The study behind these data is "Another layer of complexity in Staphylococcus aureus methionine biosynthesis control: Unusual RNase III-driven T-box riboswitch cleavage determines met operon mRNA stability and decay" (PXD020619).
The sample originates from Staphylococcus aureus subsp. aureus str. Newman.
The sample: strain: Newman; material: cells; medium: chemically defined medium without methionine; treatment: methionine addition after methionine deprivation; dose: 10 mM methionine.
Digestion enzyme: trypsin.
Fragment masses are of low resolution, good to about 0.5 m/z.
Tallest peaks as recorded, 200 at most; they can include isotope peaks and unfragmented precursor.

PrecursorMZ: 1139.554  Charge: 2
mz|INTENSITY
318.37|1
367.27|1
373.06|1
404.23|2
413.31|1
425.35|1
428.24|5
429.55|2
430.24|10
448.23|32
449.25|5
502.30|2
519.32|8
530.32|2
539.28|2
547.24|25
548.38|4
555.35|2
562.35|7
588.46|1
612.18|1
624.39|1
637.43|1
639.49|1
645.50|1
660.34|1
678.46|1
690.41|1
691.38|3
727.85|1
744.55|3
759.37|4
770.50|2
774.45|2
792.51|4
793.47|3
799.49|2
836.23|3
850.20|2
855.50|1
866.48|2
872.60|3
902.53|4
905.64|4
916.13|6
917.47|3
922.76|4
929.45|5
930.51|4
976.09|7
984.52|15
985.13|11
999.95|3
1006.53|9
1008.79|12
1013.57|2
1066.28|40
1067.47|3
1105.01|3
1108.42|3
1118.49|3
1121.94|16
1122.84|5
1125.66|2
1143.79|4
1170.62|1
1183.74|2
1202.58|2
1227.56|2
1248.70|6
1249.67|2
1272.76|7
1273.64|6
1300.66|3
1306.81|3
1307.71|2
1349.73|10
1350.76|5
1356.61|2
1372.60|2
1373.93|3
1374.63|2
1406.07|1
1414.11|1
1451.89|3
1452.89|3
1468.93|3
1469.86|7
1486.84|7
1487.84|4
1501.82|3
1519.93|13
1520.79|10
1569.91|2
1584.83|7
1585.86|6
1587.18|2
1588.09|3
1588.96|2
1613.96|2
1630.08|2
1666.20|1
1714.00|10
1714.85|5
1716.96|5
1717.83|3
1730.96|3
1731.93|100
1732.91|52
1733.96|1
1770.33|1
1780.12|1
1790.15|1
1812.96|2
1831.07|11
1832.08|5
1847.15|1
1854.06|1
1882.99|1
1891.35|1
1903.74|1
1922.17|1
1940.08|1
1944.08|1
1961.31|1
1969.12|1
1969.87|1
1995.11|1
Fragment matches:
y4+ 562.35
y5+ +E 691.38
y6+ +T 792.51
y7+ +L 905.64
y8+ +T 1006.53
y10+ +IE 1248.70
y11+ +T 1349.73
y13+ +GI 1519.93
y15+ +PD 1731.93
y16+ +V 1831.07
y16++ 916.13
y17++ +H 984.52
b3+ +FYH 448.23
b4+ +V 547.24
b6+ +PD 759.37
b8+ +GI 929.45
b10+ +TI 1143.79
b11+ +E 1272.76
b13+ +TL 1486.84
b15+ +TE 1716.96
b17++ +K(+8.01)Y 1008.79
y9-NH3+ 1118.49
y13-H2O+ 1501.82
y15-H2O+ 1714.00
b3-H2O+ 430.24
b4-NH3+ 530.32
b9-NH3+ 1013.57
b10-H2O+ 1125.66
b13-H2O+ 1468.93
b13-NH3+ 1469.86
a4+ 519.32
y18++ or b18++ 1066.28
b3+ isotope 449.25
b4+ isotope 548.38
y10+ isotope 1249.67
b11+ isotope 1273.64
y11+ isotope 1350.76
b13+ isotope 1487.84
y13+ isotope 1520.79
b15+ isotope 1717.83
y15+ isotope 1732.91
y16+ isotope 1832.08
Candidates, best first:
1. FYHVPDGITIETLTEK(+8.01)YDE, 0.99
Mods: a heavy SILAC label on K16
Bond coverage: 13 of 18
Protein match: Uncharacterized protein (NWMN_1200, A0A0H3K8B5)
Protein positions: 79-97
Neutral mass: 2277.093 Da
Order taken from the database: F1-Y2, P5-D6, G7-I8, K16-Y17, D18-E19